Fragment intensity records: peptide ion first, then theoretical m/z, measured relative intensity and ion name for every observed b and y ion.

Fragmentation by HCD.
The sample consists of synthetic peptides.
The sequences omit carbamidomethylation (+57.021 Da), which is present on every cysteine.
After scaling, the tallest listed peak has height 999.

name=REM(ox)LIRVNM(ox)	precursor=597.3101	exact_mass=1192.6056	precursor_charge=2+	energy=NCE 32
'166.053' '999' <y1>
'280.096' '239' <y2>
'286.151' '194' <b2>
'408.231' '283' <b6^2>
'433.186' '119' <b3>
'514.787' '776' <b8^2>
'546.270' '257' <b4>
'659.354' '334' <b5>
'761.434' '107' <y6>
'1037.512' '134' <y8>
END

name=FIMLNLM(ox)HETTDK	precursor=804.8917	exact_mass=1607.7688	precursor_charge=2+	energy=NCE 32
'147.113' '161' <y1>
'261.160' '999' <b2>
'262.140' '108' <y2>
'363.187' '81' <y3>
'392.200' '262' <b3>
'464.235' '153' <y4>
'552.753' '101' <y9^2>
'593.278' '158' <y5>
'609.295' '65' <y10^2>
'674.815' '271' <y11^2>
'730.337' '294' <y6>
'731.357' '83' <y12^2>
'877.372' '154' <y7>
'990.456' '115' <y8>
'1104.499' '306' <y9>
'1217.583' '282' <y10>
'1348.624' '241' <y11>
END

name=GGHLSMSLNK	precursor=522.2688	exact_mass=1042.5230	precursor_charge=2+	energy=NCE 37
'147.113' '791' <y1>
'252.109' '999' <b3>
'261.156' '471' <y2>
'365.193' '238' <b4>
'374.240' '48' <y3>
'452.225' '148' <b5>
'461.272' '79' <y4>
'465.247' '178' <y8^2>
'592.312' '56' <y5>
'670.298' '156' <b7>
'679.344' '285' <y6>
'792.428' '201' <y7>
END

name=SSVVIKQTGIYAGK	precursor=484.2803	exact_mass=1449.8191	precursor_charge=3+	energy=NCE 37
'147.113' '482' <y1>
'175.071' '620' <b2>
'204.134' '899' <y2>
'274.140' '235' <b3>
'275.171' '938' <y3>
'355.198' '203' <y7^2>
'373.208' '145' <b4>
'438.235' '999' <y4>
'483.274' '550' <y9^2>
'486.292' '24' <b5>
'539.816' '143' <y10^2>
'551.319' '145' <y5>
'589.351' '82' <y11^2>
'608.340' '483' <y6>
'638.885' '23' <y12^2>
'709.388' '633' <y7>
'742.446' '29' <b7>
'837.446' '457' <y8>
'900.515' '25' <b9>
'965.541' '515' <y9>
'1078.625' '124' <y10>
'1177.694' '26' <y11>
END

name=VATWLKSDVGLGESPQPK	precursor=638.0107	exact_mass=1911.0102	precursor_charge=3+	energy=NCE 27
'147.113' '53' <y1>
'171.113' '226' <b2>
'235.142' '13' <y4^2>
'244.166' '255' <y2>
'272.160' '76' <b3>
'278.658' '14' <y5^2>
'371.690' '10' <y7^2>
'372.224' '12' <y3>
'428.232' '55' <y8^2>
'451.243' '18' <b8^2>
'456.743' '17' <y9^2>
'458.240' '35' <b4>
'469.277' '194' <y4>
'500.777' '15' <b9^2>
'506.277' '15' <y10^2>
'529.287' '22' <b10^2>
'556.309' '308' <y5>
'571.324' '52' <b5>
'585.830' '15' <b11^2>
'671.354' '73' <y13^2>
'685.352' '156' <y6>
'699.419' '14' <b6>
'722.378' '15' <b14^2>
'727.896' '102' <y14^2>
'742.373' '999' <y7>
'770.904' '47' <b15^2>
'820.936' '112' <y15^2>
'834.933' '35' <b16^2>
'855.457' '68' <y8>
'871.460' '297' <y16^2>
'901.478' '94' <b8>
'906.978' '101' <y17^2>
'912.479' '170' <y9>
'1000.546' '92' <b9>
'1011.547' '20' <y10>
'1057.568' '249' <b10>
'1126.574' '8' <y11>
'1170.652' '18' <b11>
'1213.606' '38' <y12>
'1227.673' '12' <b12>
'1341.701' '12' <y13>
END

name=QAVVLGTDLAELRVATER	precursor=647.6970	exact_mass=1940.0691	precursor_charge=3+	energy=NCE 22
'200.103' '72' <b2>
'299.171' '92' <b3>
'398.240' '39' <b4>
'422.754' '5' <y7^2>
'487.275' '5' <y8^2>
'511.324' '32' <b5>
'522.793' '5' <y9^2>
'579.336' '26' <y10^2>
'636.849' '45' <y11^2>
'687.373' '87' <y12^2>
'715.884' '999' <y13^2>
'772.426' '661' <y14^2>
'821.960' '420' <y15^2>
'871.494' '306' <y16^2>
'907.013' '28' <y17^2>
END